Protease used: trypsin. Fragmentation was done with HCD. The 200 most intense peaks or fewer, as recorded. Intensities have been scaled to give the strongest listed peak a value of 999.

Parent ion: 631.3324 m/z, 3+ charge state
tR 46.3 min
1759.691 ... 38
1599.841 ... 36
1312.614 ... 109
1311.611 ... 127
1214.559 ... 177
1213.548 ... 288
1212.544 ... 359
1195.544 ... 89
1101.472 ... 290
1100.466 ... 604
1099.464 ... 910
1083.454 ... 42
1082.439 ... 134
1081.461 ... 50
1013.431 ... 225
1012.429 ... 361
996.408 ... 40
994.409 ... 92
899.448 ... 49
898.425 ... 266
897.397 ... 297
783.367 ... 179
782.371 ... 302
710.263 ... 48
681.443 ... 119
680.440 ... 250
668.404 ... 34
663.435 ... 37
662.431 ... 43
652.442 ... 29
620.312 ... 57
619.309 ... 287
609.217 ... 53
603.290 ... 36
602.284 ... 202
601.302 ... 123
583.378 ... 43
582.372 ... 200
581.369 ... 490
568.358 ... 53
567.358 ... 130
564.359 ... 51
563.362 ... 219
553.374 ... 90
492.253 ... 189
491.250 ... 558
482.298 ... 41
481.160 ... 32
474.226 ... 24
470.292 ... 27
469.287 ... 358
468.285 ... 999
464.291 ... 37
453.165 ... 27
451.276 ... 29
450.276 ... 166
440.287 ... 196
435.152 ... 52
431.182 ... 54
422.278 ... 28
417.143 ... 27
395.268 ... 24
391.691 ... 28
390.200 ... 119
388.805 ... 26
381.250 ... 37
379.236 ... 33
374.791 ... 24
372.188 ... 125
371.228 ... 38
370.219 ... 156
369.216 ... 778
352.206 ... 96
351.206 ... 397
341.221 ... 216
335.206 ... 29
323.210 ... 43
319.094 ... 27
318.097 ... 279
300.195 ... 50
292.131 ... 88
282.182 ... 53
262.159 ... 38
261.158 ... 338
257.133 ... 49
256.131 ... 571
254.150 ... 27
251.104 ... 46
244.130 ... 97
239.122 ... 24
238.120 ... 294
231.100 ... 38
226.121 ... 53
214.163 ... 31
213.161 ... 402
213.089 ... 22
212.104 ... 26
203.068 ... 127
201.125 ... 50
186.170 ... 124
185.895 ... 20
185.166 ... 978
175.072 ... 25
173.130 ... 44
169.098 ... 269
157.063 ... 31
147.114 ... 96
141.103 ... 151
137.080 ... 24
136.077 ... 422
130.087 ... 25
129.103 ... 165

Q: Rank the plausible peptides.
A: VLPASLVISDDYQTENK
How sure: almost certain

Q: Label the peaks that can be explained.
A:
147.114 y1
261.158 y2
390.200 y3
491.250 y4
619.309 y5
782.371 y6
391.691 y6++
897.397 y7
1012.429 y8
1099.464 y9
1212.544 y10
1311.611 y11
213.161 b2
381.250 b4
468.285 b5
581.369 b6
680.440 b7
129.103 y1-H2O
130.087 y1-NH3
244.130 y2-NH3
372.188 y3-H2O
474.226 y4-NH3
601.302 y5-H2O
602.284 y5-NH3
994.409 y8-H2O
1081.461 y9-H2O
1082.439 y9-NH3
450.276 b5-H2O
563.362 b6-H2O
662.431 b7-H2O
185.166 a2
440.287 a5
553.374 a6
652.442 a7
141.103 internal-PA-CO
169.098 internal-PA
173.130 internal-SL-CO
175.072 internal-SD-CO
201.125 internal-SL
203.068 internal-SD
213.089 internal-TE-H2O
231.100 internal-TE
238.120 internal-PAS-H2O
256.131 internal-PAS
282.182 internal-LPA
292.131 internal-YQ
300.195 internal-SLV
318.097 internal-SDD
369.216 internal-LPAS
371.228 internal-ASLV
431.182 internal-ISDD
481.160 internal-SDDY
136.077 immonium Y
137.080 immonium Y M+1
186.170 a2 M+1
214.163 b2 M+1
239.122 internal-PAS-H2O M+1
257.133 internal-PAS M+1
262.159 y2 M+1
370.219 internal-LPAS M+1
451.276 b5-H2O M+1
469.287 b5 M+1
470.292 b5 M+2
492.253 y4 M+1
582.372 b6 M+1
583.378 b6 M+2
603.290 y5-NH3 M+1
620.312 y5 M+1
663.435 b7-H2O M+1
681.443 b7 M+1
1013.431 y8 M+1
1100.466 y9 M+1
1101.472 y9 M+2
1213.548 y10 M+1
1214.559 y10 M+2
1312.614 y11 M+1

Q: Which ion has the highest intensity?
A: The ion b5 accounts for m/z 468.285: the first 5 residues (VLPAS), charge 1+.

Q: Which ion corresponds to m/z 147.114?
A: The ion at m/z 147.114 is y1, corresponding to the last residue (K), charge 1+.

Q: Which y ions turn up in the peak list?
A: y1, y2, y3, y4, y5, y6, y7, y8, y9, y10 and y11.